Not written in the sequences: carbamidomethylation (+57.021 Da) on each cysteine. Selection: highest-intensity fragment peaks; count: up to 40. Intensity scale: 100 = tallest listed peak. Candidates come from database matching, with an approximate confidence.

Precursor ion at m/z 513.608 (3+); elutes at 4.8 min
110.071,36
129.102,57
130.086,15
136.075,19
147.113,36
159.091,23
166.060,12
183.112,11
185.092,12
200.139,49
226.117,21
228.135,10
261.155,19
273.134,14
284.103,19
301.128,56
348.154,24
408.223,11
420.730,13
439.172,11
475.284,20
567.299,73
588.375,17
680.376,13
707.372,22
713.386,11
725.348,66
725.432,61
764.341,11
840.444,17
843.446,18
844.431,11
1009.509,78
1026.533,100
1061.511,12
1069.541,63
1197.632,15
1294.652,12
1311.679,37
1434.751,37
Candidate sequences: {"NLNKPQHGFELNK": 0.99}
PTMs: none
Calculated mass: 1537.8001 Da
Bonds covered: 7 of 12
Interpreted peaks:
imm. H	110.071
y1-H2O	129.102
y1-NH3	130.086
y1	147.113
a2	200.139
b2	228.135
y2	261.155
y6	707.372
y7	844.431
y9	1069.541
y10	1197.632
y11-NH3	1294.652
y11	1311.679

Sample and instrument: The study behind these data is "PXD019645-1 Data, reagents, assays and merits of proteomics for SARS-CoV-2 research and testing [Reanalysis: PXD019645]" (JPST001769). The protease here was trypsin. Which instrument? Orbitrap Fusion Lumos.